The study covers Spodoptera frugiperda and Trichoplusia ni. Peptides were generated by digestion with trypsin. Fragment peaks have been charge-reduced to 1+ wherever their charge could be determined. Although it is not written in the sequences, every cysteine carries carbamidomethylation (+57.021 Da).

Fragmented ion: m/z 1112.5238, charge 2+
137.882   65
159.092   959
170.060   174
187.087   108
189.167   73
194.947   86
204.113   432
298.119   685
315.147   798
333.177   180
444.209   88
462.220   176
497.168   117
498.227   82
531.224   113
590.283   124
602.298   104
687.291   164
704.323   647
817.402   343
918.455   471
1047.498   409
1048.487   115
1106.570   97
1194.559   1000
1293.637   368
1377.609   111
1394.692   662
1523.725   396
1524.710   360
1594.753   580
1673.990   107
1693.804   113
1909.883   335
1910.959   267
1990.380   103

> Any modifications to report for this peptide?
Nope.

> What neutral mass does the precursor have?
2223.033 Da; that is (m/z − 1.00728) times 2.

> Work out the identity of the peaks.
y3: 333.177
y4: 462.220
y5: 590.283
y6: 704.323
y7: 817.402
y8: 918.455
y9: 1047.498
y10: 1194.559
y11: 1293.637
y12: 1394.692
y13: 1523.725
y14: 1594.753
y15: 1693.804
y17: 1909.883
b2: 315.147
b4: 531.224
y4-H2O: 444.209
y6-NH3: 687.291
b2-NH3: 298.119
imm(W): 159.092

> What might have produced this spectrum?
WQSEVAETVFETINQEADK [99%]

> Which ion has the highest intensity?
m/z 1194.559: y10, the last 10 residues (FETINQEADK), charge 1+.

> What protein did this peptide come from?
G protein-coupled receptor kinase (LOC118268873, A0A9R0E5N4, Spodoptera frugiperda), residues 524 to 542 (other genes whose proteins hold it: 2).

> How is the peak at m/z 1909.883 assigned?
m/z 1909.883 is labelled y17, which refers to the last 17 residues (SEVAETVFETINQEADK), charge 1+.